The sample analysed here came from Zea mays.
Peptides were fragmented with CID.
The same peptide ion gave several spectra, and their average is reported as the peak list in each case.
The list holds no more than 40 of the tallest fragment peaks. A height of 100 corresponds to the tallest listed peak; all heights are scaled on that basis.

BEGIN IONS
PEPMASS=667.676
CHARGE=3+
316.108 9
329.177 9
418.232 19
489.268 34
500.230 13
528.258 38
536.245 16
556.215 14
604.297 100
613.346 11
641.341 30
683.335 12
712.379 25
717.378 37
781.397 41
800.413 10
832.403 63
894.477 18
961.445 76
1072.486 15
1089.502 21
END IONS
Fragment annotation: y4 at 418.232, y5 +A at 489.268, y6 +D at 604.297, y7 +L at 717.378, y8 +D at 832.403, y9 +E at 961.445, y10 +Q at 1089.502, b5 at 528.258, b6 +I at 641.341, b7 +A at 712.379, y10-H2O²⁺ at 536.245, b8-H2O at 781.397, b9-H2O at 894.477, a6 at 613.346, DAE internal at 316.108, SLQ internal at 329.177
Interpretation: LVDAEIASLQEDLDAATAR, probability 0.99
Elemental formula: C84H141N23O33; Calculated mass: 2000.0062 Da; Share of listed intensity explained: 89%; Residues the ladder does not order: L1-E5, S8-L9, A16-R19